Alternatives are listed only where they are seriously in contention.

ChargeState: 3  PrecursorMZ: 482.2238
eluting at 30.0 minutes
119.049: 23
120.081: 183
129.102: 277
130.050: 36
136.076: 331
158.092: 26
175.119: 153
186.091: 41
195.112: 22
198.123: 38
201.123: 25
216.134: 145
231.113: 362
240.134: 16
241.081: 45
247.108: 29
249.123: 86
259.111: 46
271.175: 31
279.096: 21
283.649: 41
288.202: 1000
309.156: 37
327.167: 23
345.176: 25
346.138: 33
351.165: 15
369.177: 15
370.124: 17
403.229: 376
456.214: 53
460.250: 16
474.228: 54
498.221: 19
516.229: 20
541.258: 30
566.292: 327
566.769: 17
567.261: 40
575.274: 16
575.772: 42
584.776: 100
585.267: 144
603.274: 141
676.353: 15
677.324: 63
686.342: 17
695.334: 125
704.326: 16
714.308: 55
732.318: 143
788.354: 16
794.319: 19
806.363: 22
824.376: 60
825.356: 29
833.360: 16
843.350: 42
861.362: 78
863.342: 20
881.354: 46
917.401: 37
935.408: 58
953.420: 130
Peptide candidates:
1) EFSKEEEYDIR | 0.99
Elemental formula: C63H93N15O24
Theoretical neutral mass: 1443.6518 Da
Observed mass: 1443.650 Da
Stretches of unproven order: E1-F2
Peak labels: Imm-F (120.081), Imm-Y (136.076), y_1-17 (158.092), y_1 (175.119), internal SK-18 (198.123), internal SK (216.134), a_2 (249.123), y_2-17 (271.175), internal YD (279.096), y_4^2 (283.649), y_2 (288.202), internal SKE-18 (327.167), internal SKE (345.176), b_3-18 (346.138), y_3 (403.229), internal KEEE (516.229), y_8^2 (541.258), y_4 (566.292), y_9-18^2 (575.772), y_9^2 (584.776), b_5-18 (603.274), y_5-18 (677.324), y_5 (695.334), b_6-18 (732.318), y_6-18 (806.363), y_6 (824.376), b_7-18 (861.362), y_7-18 (935.408), y_7 (953.420)

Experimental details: The sample originates from Homo sapiens. Fragmented using HCD.